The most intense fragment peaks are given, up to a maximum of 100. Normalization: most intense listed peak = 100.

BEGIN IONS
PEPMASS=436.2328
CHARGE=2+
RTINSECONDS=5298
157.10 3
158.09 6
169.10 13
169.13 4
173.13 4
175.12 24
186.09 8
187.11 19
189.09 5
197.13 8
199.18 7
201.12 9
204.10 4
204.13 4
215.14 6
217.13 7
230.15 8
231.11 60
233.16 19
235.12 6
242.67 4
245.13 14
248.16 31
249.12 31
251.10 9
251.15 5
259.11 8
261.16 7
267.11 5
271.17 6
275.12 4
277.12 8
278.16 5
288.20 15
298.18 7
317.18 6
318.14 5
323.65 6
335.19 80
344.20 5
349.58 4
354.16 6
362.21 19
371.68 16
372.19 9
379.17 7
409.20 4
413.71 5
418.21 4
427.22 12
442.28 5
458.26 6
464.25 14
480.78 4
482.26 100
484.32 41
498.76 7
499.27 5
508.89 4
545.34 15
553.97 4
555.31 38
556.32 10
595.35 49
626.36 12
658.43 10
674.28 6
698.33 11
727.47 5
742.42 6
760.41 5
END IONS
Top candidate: EFLFSTK (very strong)
Modified residues: none
Formula: C42H62N8O12
Explained intensity: 44%
Bond coverage: 5 of 6
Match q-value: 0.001
Precursor neutral mass: 870.451 Da
Peptide ends: one end was not made by the enzyme
Order taken from the database: T6-K7
Marked peaks: 189.09 = int(ST) | 230.15 = y(2)-H2O | 233.16 = int(FL-CO) | 248.16 = y(2) | 249.12 = a(2) | 259.11 = b(2)-H2O | 261.16 = int(FL) | 277.12 = b(2) | 298.18 = y(5) 2+ | 317.18 = y(3)-H2O | 335.19 = y(3) | 362.21 = a(3) | 372.19 = b(3)-H2O | 464.25 = y(4)-H2O | 482.26 = y(4) | 595.35 = y(5) | 742.42 = y(6)

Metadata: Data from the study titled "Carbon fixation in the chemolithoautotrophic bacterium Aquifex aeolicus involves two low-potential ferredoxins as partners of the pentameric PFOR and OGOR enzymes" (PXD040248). Material from Aquifex aeolicus was analysed. Recorded for this sample: strain: VF5; material: cells; medium: SME mineral medium with thiosulfate under H2/CO2; time: late exponential phase; extract: total protein extract (5% SDS), S-Trap digestion. Proteins were digested with trypsin. Fragment spectra were generated by HCD and measured on Q Exactive.